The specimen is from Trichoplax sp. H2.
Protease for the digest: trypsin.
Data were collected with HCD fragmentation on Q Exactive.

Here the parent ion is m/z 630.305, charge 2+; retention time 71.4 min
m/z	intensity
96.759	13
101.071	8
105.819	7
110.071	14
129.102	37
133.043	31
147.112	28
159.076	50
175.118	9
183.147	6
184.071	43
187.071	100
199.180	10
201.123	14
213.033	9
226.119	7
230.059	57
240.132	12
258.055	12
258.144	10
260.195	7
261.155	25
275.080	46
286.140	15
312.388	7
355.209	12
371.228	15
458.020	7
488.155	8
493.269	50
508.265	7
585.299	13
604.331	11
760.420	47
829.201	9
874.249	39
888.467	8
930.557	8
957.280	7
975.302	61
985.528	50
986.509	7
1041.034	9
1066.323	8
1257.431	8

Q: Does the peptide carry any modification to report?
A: Yes, this peptide has carbamidomethylation on C1.

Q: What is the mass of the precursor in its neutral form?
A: Using (m/z − 1.00728) × 2, the mass is 1258.595 Da.

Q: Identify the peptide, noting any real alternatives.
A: C(cam)NPQGVTLEGGK
Certainty: firm

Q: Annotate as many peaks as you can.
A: {"493.269": "y10++", "985.528": "y10+", "760.420": "y8+", "275.080": "b2+", "129.102": "y1-H2O+", "133.043": "a1+", "147.112": "y1+", "261.155": "y3+", "371.228": "int GVTL", "258.055": "b2-NH3+", "240.132": "int GVT-H2O", "604.331": "y6+", "258.144": "int GVT", "101.071": "immonium Q", "888.467": "y9+"}